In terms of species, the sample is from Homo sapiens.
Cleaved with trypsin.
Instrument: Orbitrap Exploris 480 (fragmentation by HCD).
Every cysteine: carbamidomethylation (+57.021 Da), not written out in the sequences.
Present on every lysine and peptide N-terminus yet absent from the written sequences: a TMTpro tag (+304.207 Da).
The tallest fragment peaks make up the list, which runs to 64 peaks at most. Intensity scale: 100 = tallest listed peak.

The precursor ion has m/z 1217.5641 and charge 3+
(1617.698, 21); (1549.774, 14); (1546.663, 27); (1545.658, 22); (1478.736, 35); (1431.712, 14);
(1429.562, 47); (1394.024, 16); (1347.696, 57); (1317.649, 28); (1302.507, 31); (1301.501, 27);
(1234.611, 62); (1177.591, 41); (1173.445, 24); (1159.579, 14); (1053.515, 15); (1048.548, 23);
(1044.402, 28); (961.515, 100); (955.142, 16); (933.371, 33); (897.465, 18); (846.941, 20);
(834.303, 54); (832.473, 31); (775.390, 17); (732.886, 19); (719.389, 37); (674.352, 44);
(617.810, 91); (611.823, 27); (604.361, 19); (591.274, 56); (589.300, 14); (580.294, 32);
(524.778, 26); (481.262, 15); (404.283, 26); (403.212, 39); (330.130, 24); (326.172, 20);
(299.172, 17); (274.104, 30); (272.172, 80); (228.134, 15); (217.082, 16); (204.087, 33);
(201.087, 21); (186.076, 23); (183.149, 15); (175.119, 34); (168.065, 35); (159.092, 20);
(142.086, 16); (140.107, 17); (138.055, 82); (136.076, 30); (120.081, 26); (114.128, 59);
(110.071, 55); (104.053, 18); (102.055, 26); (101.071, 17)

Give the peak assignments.
ion	m/z
y1 +R	175.119
y2 +P	272.172
y3 +M	403.212
y5 +GM	591.274
y6 +Y[Phospho]	834.303
y7 +V	933.371
y12	1545.658
b1 +V	404.283
b3 +AE	604.361
b4 +D	719.389
b5 +L	832.473
b6 +E	961.515
b7 +S	1048.548
b8 +E	1177.591
b9 +G	1234.611
b10 +L	1347.696
b11 +M	1478.736
b12 +A	1549.774
y8-H2O	1044.402
y9-NH3	1173.445
y10-NH3	1301.501
y11-NH3	1429.562
b8-H2O	1159.579
int(AE)	201.087
int(ES)	217.082
int(VQ)	228.134
int(SEG)	274.104
int(VQA)	299.172
int(AEE)	330.130
imm. Q	101.071
imm. E	102.055
imm. M	104.053
imm. Y	136.076
y10-NH3+i	1302.507
y12+i	1546.663

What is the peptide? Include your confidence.
1. VAEDLESEGLMAEEVQAVQQQEVY[Phospho]GMMPR	99%

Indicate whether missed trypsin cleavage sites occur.
There are none.